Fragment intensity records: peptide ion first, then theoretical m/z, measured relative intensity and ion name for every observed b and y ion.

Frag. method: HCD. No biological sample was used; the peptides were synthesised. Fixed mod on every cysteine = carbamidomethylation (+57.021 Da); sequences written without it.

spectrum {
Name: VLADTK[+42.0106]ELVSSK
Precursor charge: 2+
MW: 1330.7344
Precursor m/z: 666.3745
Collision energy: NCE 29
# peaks
1232.6732 <7> [y11+]
1119.5892 <100> [y10+]
1048.5521 <39> [y9+]
1011.5721 <1> [b9+]
933.5251 <19> [y8+]
912.5037 <4> [b8+]
832.4775 <14> [y7+]
799.4196 <7> [b7+]
670.3770 <1> [b6+]
662.3719 <15> [y6+]
616.8403 <7> [y11++]
560.2982 <7> [y10++]
533.3293 <9> [y5+]
524.7797 <3> [y9++]
500.2715 <2> [b5+]
467.2662 <9> [y8++]
420.2453 <12> [y4+]
416.7424 <1> [y7++]
399.2238 <4> [b4+]
321.1768 <29> [y3+]
284.1969 <7> [b3+]
234.1448 <6> [y2+]
213.1598 <55> [b2+]
147.1128 <3> [y1+]
}

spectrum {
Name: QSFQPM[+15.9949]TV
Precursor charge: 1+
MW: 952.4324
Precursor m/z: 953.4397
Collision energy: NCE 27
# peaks
836.3607 <2> [b7+]
591.2807 <2> [y5+]
491.2249 <8> [b4+]
463.2221 <100> [y4+]
366.1693 <3> [y3+]
363.1663 <6> [b3+]
}

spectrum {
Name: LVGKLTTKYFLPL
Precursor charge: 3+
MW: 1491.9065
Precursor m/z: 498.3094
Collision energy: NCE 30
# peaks
1151.6823 <6> [b10+]
841.5505 <3> [b8+]
713.4556 <2> [b7+]
640.8843 <2> [y11++]
632.8868 <8> [b11++]
612.4079 <2> [b6+]
576.3448 <7> [b10++]
511.3603 <4> [b5+]
502.8106 <2> [b9++]
398.2762 <3> [b4+]
342.2387 <1> [y3+]
270.1812 <2> [b3+]
229.1547 <100> [y2+]
213.1598 <16> [b2+]
}

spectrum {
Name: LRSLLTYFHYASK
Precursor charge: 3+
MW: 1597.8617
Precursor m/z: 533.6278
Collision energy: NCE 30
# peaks
1016.4836 <21> [y8+]
994.5720 <70> [b8+]
915.4359 <37> [y7+]
847.5036 <61> [b7+]
752.3726 <78> [y6+]
726.8853 <30> [b12++]
684.4403 <86> [b6+]
683.3693 <42> [b11++]
647.8508 <19> [b10++]
605.3042 <100> [y5+]
583.3926 <65> [b5+]
566.3191 <59> [b9++]
508.7455 <13> [y8++]
470.3085 <64> [b4+]
468.2453 <61> [y4+]
458.2216 <28> [y7++]
376.6899 <42> [y6++]
342.7238 <31> [b6++]
305.1819 <23> [y3+]
303.1557 <47> [y5++]
234.1448 <31> [y2+]
147.1128 <17> [y1+]
}

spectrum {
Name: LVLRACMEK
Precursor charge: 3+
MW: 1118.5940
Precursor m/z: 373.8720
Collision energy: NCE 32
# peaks
907.4488 <5> [y7+]
794.3647 <8> [y6+]
713.4127 <1> [b6+]
638.2637 <13> [y5+]
567.2265 <4> [y4+]
503.7623 <67> [y8++]
454.2281 <100> [y7++]
407.1959 <8> [y3+]
397.6860 <7> [y6++]
276.1554 <19> [y2+]
213.1598 <19> [b2+]
147.1128 <88> [y1+]
}

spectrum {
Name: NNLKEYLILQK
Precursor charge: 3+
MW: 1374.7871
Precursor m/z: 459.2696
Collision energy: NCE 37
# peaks
1034.6245 <3> [y8+]
906.5295 <9> [y7+]
875.4622 <4> [b7+]
777.4869 <10> [y6+]
762.3781 <17> [b6+]
614.4236 <14> [y5+]
599.3148 <26> [b5+]
517.8159 <4> [y8++]
501.3395 <81> [y4+]
470.2722 <4> [b4+]
388.2554 <100> [y3+]
342.1772 <28> [b3+]
275.1714 <54> [y2+]
251.1734 <5> [y4++]
229.0931 <42> [b2+]
194.6314 <1> [y3++]
147.1128 <34> [y1+]
}

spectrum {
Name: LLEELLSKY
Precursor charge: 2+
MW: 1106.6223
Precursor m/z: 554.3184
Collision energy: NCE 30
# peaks
994.5455 <26> [y8+]
881.4615 <100> [y7+]
752.4189 <25> [y6+]
711.4287 <2> [b6+]
623.3763 <20> [y5+]
598.3447 <13> [b5+]
510.2922 <26> [y4+]
497.7764 <2> [y8++]
485.2606 <23> [b4+]
397.2082 <36> [y3+]
356.2180 <12> [b3+]
310.1761 <21> [y2+]
227.1754 <66> [b2+]
182.0812 <14> [y1+]
}

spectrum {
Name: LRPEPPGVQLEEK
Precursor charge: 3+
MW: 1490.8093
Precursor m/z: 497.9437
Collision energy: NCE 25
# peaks
996.5360 <2> [y9+]
974.5418 <3> [b9+]
899.4833 <49> [y8+]
846.4832 <16> [b8+]
802.4305 <54> [y7+]
747.4148 <64> [b7+]
745.4091 <13> [y6+]
689.8699 <1> [y12++]
646.3406 <57> [y5+]
611.8193 <2> [y11++]
608.8379 <2> [b11++]
593.3406 <42> [b5+]
544.3166 <3> [b10++]
518.2820 <29> [y4+]
498.7717 <40> [y9++]
496.2878 <100> [b4+]
487.7745 <8> [b9++]
450.2453 <18> [y8++]
423.7452 <18> [b8++]
405.1980 <8> [y3+]
374.2110 <17> [b7++]
373.2082 <7> [y6++]
367.2452 <3> [b3+]
345.7003 <9> [b6++]
323.6740 <7> [y5++]
297.1739 <43> [b5++]
276.1554 <10> [y2+]
270.1924 <10> [b2+]
248.6475 <6> [b4++]
147.1128 <4> [y1+]
}

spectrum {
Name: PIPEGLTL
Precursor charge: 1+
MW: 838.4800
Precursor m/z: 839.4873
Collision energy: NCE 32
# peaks
742.4345 <4> [y7+]
708.3926 <4> [b7+]
629.3505 <100> [y6+]
607.3450 <7> [b6+]
494.2609 <8> [b5+]
437.2395 <4> [b4+]
403.2551 <2> [y4+]
308.1969 <2> [b3+]
233.1496 <10> [y2+]
211.1441 <10> [b2+]
}

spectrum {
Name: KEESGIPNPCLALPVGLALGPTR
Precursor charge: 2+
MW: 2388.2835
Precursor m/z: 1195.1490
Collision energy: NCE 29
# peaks
1960.0573 <1> [b19+]
1745.9731 <76> [y17+]
1648.9203 <4> [y16+]
1605.8304 <2> [b15+]
1534.8774 <33> [y15+]
1437.8246 <3> [y14+]
1409.7094 <14> [b13+]
1296.6252 <6> [b12+]
1277.7939 <6> [y13+]
1225.5881 <5> [b11+]
1164.7100 <14> [y12+]
1131.1016 <1> [y22++]
1112.5040 <2> [b10+]
1093.6729 <14> [y11+]
1066.5802 <2> [y21++]
980.5887 <52> [y10+]
952.4734 <2> [b9+]
930.0322 <2> [y18++]
883.5359 <1> [y9+]
873.4902 <11> [y17++]
855.4207 <21> [b8+]
784.4676 <7> [y8+]
767.9423 <5> [y15++]
741.3777 <4> [b7+]
644.3250 <100> [b6+]
614.3621 <6> [y6+]
543.3250 <5> [y5+]
531.2409 <7> [b5+]
474.2195 <3> [b4+]
430.2408 <10> [y4+]
387.1874 <11> [b3+]
373.2194 <3> [y3+]
258.1448 <6> [b2+]
175.1190 <3> [y1+]
}

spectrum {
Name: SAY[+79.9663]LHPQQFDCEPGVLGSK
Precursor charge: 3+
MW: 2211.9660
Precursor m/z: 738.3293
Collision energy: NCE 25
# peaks
1267.5143 <11> [b10+]
1061.4932 <25> [y10+]
1027.9557 <62> [y17++]
1005.4189 <10> [b8+]
946.4662 <21> [y9+]
877.3604 <11> [b7+]
786.4356 <25> [y8+]
781.3694 <34> [y14++]
778.7974 <20> [b12++]
657.3930 <100> [y7+]
652.2491 <32> [b5+]
634.2608 <42> [b10++]
576.7473 <11> [b9++]
503.2131 <22> [b8++]
473.7368 <7> [y9++]
404.2504 <11> [y4+]
329.2001 <8> [y7++]
291.1663 <6> [y3+]
159.0764 <12> [b2+]
147.1128 <10> [y1+]
}

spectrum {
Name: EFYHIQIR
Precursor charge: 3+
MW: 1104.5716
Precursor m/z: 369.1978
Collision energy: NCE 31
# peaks
666.4045 <17> [y5+]
529.3456 <97> [y4+]
488.7718 <2> [y7++]
416.2616 <43> [y3+]
415.2376 <32> [y6++]
333.7059 <100> [y5++]
288.2030 <17> [y2+]
175.1190 <16> [y1+]
}